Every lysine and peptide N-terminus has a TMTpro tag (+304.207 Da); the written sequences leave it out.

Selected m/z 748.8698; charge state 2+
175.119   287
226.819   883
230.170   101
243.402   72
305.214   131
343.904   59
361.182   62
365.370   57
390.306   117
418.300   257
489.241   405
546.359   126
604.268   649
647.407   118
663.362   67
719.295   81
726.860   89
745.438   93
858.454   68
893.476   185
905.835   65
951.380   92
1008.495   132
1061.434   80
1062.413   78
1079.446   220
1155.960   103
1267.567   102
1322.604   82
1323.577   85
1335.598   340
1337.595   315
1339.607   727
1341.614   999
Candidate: IQTMDN(deam)QADR (0.99)
PTMs: deamidation on N6; Monoisotopic mass: 1495.7261 Da; Error: -0.7 ppm; Share of listed intensity explained: 42%; Bond coverage: 8 of 9; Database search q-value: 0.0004; Residues whose order the peaks leave open: A8-D9
Annotation:
175.119 y_1
305.214 tag ion
361.182 y_3
390.306 a_1
418.300 b_1
489.241 y_4
546.359 b_2
604.268 y_5
647.407 b_3
719.295 y_6
893.476 b_5
951.380 y_8
1008.495 b_6
1061.434 y_9-H2O
1062.413 y_9-NH3
1079.446 y_9
1322.604 b_9

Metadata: For digestion, trypsin was used. Mass spectrometer: Orbitrap Fusion Lumos.